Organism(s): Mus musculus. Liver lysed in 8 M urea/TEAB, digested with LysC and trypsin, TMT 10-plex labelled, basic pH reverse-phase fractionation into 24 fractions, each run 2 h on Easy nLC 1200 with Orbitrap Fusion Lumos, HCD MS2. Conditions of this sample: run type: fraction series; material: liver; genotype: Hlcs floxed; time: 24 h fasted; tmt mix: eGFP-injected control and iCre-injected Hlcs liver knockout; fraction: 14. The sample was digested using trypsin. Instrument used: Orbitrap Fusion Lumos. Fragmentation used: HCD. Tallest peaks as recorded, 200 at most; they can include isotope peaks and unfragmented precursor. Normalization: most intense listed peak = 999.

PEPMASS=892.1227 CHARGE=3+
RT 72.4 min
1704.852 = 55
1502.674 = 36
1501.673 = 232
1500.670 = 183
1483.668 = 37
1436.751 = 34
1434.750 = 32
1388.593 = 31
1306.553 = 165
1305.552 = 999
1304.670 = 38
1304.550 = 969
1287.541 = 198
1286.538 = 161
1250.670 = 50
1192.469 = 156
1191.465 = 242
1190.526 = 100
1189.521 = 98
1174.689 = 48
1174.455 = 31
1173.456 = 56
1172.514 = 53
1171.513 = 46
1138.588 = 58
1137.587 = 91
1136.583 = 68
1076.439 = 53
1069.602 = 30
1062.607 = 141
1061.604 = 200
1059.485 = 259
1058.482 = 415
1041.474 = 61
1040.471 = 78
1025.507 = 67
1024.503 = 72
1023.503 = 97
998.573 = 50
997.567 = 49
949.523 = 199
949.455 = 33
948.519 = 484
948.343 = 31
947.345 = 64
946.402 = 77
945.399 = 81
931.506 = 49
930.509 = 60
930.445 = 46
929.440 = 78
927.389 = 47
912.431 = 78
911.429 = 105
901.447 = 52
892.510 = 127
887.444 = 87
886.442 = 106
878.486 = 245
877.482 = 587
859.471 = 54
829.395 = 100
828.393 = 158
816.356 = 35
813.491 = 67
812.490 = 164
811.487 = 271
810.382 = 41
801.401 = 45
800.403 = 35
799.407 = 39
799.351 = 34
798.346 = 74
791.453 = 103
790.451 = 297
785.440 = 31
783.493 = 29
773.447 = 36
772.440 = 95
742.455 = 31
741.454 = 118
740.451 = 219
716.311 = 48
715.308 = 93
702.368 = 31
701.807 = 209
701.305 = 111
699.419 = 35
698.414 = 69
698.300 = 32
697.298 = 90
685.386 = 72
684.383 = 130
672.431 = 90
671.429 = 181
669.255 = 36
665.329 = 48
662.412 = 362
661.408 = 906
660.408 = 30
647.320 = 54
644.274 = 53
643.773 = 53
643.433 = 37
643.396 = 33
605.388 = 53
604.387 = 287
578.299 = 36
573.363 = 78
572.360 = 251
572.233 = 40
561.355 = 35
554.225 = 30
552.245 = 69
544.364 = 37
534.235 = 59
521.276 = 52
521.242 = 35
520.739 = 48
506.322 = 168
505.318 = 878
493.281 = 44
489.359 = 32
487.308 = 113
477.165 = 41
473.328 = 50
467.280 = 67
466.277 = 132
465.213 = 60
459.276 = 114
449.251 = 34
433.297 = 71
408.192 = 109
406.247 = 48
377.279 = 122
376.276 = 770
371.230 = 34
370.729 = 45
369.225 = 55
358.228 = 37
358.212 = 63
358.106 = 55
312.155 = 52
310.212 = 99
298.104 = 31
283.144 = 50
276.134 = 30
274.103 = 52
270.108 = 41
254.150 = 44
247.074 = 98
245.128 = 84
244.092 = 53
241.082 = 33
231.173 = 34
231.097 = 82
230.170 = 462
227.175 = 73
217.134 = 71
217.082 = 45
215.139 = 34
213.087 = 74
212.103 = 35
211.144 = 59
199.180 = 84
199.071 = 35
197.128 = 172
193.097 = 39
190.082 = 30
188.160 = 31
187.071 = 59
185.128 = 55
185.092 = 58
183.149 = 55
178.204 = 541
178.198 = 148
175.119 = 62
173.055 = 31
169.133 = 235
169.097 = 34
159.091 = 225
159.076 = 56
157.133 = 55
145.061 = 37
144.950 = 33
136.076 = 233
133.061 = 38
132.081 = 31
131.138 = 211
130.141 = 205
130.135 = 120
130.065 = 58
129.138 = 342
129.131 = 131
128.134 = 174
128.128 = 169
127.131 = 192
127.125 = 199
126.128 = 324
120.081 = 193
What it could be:
1) IPFYGSYTEMDPVIIASEGVEK[TMT6plex]	98%
Molecular formula: C120[13C]4H189N24[15N]O38S
Precursor mass error: +0.5 ppm
Intensity explained: 69%
Bond coverage: 19 of 21
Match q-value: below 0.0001
Explained peaks: 376.276 -> y1, 505.318 -> y2, 604.387 -> y3, 661.408 -> y4, 790.451 -> y5, 877.482 -> y6, 948.519 -> y7, 1061.604 -> y8, 1174.689 -> y9, 211.144 -> b2, 358.212 -> b3, 521.276 -> b4, 578.299 -> b5, 665.329 -> b6, 828.393 -> b7, 929.440 -> b8, 1058.482 -> b9, 1189.521 -> b10, 1304.550 -> b11, 1500.670 -> b13, 487.308 -> y2-H2O, 643.396 -> y4-H2O, 772.440 -> y5-H2O, 859.471 -> y6-H2O, 930.509 -> y7-H2O, 647.320 -> b6-H2O, 810.382 -> b7-H2O, 911.429 -> b8-H2O, 1040.471 -> b9-H2O, 1171.513 -> b10-H2O, 1286.538 -> b11-H2O, 183.149 -> a2, 493.281 -> a4, 800.403 -> a7, 901.447 -> a8, 886.442 -> parent-NH3^3+, 145.061 -> internal GS, 157.133 -> internal IA-CO, 159.076 -> internal AS, 169.133 -> internal PV-CO, 185.092 -> internal DP-CO, 185.128 -> internal IA, 187.071 -> internal EG, 197.128 -> internal PV, 199.071 -> internal SE-H2O, 199.180 -> internal II-CO, 213.087 -> internal DP, 217.082 -> internal SE, 217.134 -> internal PF-CO, 227.175 -> internal II, 231.097 -> internal TE, 245.128 -> internal PF, 247.074 -> internal MD, 274.103 -> internal SEG, 310.212 -> internal PVI, 312.155 -> internal DPV, 408.192 -> internal PFY, 465.213 -> internal PFYG, 477.165 -> internal TEMD, 552.245 -> internal PFYGS, 715.308 -> internal PFYGSY, 120.081 -> Imm-F, 136.076 -> Imm-Y, 230.170 -> intact tag, 126.128 -> reporter ion, 127.125 -> reporter ion, 127.131 -> reporter ion, 128.128 -> reporter ion, 128.134 -> reporter ion, 129.131 -> reporter ion, 129.138 -> reporter ion, 130.135 -> reporter ion, 130.141 -> reporter ion, 131.138 -> reporter ion, 231.173 -> intact tag iso1, 377.279 -> y1 iso1, 506.322 -> y2 iso1, 605.388 -> y3 iso1, 662.412 -> y4 iso1, 716.311 -> internal PFYGSY iso1, 773.447 -> y5-H2O iso1, 791.453 -> y5 iso1, 829.395 -> b7 iso1, 878.486 -> y6 iso1, 912.431 -> b8-H2O iso1, 930.445 -> b8 iso1, 931.506 -> y7-H2O iso1, 949.523 -> y7 iso1, 1041.474 -> b9-H2O iso1, 1059.485 -> b9 iso1, 1062.607 -> y8 iso1, 1172.514 -> b10-H2O iso1, 1190.526 -> b10 iso1, 1287.541 -> b11-H2O iso1, 1305.552 -> b11 iso1, 1306.553 -> b11 iso2, 1501.673 -> b13 iso1, 1502.674 -> b13 iso2